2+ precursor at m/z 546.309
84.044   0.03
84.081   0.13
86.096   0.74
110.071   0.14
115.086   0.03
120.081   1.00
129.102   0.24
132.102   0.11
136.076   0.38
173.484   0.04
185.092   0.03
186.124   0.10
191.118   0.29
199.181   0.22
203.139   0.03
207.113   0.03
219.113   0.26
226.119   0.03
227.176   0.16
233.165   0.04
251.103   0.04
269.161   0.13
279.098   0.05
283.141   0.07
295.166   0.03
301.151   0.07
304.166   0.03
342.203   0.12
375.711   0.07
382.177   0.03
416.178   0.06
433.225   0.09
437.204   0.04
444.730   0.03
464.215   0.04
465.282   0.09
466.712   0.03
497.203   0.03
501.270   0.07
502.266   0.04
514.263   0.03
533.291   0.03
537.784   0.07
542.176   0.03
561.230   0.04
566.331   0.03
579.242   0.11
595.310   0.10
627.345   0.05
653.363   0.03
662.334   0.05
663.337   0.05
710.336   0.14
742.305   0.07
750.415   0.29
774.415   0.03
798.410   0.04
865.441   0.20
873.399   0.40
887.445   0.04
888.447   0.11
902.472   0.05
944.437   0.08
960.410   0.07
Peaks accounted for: imm. L/I (86.096), imm. H (110.071), y1 (132.102), a2 (199.181), b2 (227.176), y2 (269.161), b3 (342.203), y7^2 (375.711), y8^2 (433.225), y4 (465.282), y5 (566.331), y6 (653.363), y7 (750.415), y8 (865.441)
Proposed sequence: LLDPSTPVHI (almost certain)
Mods: none
Formula: C50H82N12O15
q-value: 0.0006
Species: Homo sapiens
Precursor neutral mass: 1090.603 Da
Probably mixed in: FAYDGKDYL (2+, m/z 546.26): b2 (219.113), y2 (295.166), b3 (382.177), b4 (497.203), y5 (595.310), y6 (710.336), y7 (873.399), y8 (944.437), b8 (960.410)

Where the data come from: Sample species: Homo sapiens. Conditions of this sample: run type: fraction series; strain: SK-N-MC expressing HLA-A*02:01; material: cells; health: Ewing sarcoma; treatment: interferon gamma; dose: 100 IU/mL; time: 24 h; extract: HLA class I peptides (bb7.2 immunoprecipitation); fraction: 1. No protease was used to prepare these peptides. Note that the data were acquired on Orbitrap Fusion with HCD fragmentation.